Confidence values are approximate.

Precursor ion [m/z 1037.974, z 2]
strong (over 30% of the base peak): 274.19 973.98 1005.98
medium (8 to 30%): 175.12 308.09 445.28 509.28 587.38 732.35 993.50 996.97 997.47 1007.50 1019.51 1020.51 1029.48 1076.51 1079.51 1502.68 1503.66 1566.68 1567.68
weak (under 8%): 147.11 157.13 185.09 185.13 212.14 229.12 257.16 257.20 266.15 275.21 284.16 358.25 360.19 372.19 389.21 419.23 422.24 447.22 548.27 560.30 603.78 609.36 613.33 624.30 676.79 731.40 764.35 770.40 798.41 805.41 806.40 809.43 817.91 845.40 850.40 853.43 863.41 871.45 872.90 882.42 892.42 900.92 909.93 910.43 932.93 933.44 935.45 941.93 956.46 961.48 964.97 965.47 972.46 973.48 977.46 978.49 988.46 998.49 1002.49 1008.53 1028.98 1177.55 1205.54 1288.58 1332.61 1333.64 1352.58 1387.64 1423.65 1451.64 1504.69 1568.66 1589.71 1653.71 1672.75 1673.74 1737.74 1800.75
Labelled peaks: prec-CH4SO++ at 1005.98, b13-CH4SO at 1502.68, y4 at 509.28, b9 at 1076.51, b13 iso1 at 1567.68, y4-CH4SO at 445.28, b13 at 1566.68, prec-NH3++ at 1029.48, b10 at 1205.54, y2 at 275.21, y5 at 624.30, y1 at 147.11, b12 at 1451.64, prec-H2O++ at 1028.98, b8 at 961.48, b11++ at 676.79, y8-CH4SO at 935.45, y2-H2O at 257.20, b11-CH4SO at 1288.58, b11 at 1352.58, a12 at 1423.65, b14-CH4SO at 1589.71, y5-CH4SO at 560.30, b15 at 1800.75, a10 at 1177.55, b14 at 1653.71, b7 at 798.41, y3-CH4SO at 358.25, y3 at 422.24, a2 at 157.13, b2 at 185.13
Sequences that fit:
* LAEQAERYDEM[Oxidation]VDSM[Oxidation]KK (90%)
PTMs: oxidation on M11 and oxidation on M15; Calculated mass: 2073.9347 Da; Cleavages seen: 11 of 16; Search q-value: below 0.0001; Precursor neutral mass: 2073.933 Da

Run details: Species of origin: Danio rerio. Sample conditions: material: whole brain homogenate. The enzyme used for digestion was trypsin. Spectra from Q Exactive.